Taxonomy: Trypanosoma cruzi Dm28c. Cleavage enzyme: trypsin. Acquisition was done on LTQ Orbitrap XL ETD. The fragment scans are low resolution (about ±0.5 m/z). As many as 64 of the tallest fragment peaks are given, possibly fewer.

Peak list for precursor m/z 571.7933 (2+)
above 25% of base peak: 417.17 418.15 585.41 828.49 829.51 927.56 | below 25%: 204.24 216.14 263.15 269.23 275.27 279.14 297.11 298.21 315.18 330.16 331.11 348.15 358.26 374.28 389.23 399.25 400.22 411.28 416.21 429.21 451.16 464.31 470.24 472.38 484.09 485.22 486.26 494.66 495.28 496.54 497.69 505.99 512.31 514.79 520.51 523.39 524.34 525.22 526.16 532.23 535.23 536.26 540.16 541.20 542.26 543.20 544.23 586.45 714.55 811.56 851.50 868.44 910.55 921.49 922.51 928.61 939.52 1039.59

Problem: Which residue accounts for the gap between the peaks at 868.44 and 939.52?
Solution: The separation is 71.08, consistent with alanine (A) at residue mass 71.04.

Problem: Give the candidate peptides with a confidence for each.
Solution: NTVNEPNVAGK
Assignment confidence: 99%

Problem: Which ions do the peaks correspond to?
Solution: 204.24 -> y2+, 216.14 -> b2+, 275.27 -> y3+, 297.11 -> b3-H2O+, 315.18 -> b3+, 374.28 -> y4+, 411.28 -> b4-H2O+, 429.21 -> b4+, 464.31 -> y9++, 514.79 -> y10++, 585.41 -> y6+, 586.45 -> y6+ M+1, 714.55 -> y7+, 828.49 -> y8+, 829.51 -> y8+ M+1, 851.50 -> b8-NH3+, 868.44 -> b8+, 910.55 -> y9-NH3+, 921.49 -> b9-H2O+, 922.51 -> b9-NH3+, 927.56 -> y9+, 928.61 -> y9+ M+1, 939.52 -> b9+

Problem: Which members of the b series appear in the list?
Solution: b2, b3, b4, b8 and b9.

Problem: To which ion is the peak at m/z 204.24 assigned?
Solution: Peak m/z 204.24 -> y2+: the last 2 residues (GK), charge 1+.